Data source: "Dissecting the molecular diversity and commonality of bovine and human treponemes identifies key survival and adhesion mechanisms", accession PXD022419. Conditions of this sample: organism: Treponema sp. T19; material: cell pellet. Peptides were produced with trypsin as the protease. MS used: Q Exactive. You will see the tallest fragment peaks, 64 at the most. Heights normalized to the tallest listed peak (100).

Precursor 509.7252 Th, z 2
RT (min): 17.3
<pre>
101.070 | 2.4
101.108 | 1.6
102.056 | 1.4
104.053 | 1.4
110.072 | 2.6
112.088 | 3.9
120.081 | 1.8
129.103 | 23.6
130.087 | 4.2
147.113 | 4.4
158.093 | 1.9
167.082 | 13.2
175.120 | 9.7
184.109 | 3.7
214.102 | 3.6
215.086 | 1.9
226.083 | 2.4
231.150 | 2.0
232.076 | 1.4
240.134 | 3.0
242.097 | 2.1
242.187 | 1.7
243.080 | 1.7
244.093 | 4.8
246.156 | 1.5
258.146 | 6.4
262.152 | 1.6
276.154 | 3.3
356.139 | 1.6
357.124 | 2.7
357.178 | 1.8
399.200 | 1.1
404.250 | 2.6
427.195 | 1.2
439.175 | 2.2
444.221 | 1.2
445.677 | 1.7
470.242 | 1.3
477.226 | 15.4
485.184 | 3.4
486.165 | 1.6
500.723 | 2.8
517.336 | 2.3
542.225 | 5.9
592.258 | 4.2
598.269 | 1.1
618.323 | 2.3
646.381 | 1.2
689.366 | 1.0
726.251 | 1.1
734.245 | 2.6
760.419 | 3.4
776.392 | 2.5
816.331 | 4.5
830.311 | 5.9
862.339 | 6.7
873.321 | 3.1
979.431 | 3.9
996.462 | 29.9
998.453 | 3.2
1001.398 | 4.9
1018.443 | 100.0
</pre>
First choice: KFEDAC[+57.0215]AR with a sodium ion in place of a proton (+21.982 Da); the site is not settled - high
Fragment assignments: {"a1": 101.108, "immonium R-NH3": 112.088, "immonium F": 120.081, "y1-NH3": 158.093, "y1": 175.120, "y2": 246.156, "a3": 399.200, "b3": 427.195, "y7++": 445.677, "y4": 477.226, "p-H2O++": 500.723, "b4": 542.225, "y5": 592.258, "y6-NH3": 726.251, "y7-NH3": 873.321, "p": 1018.443}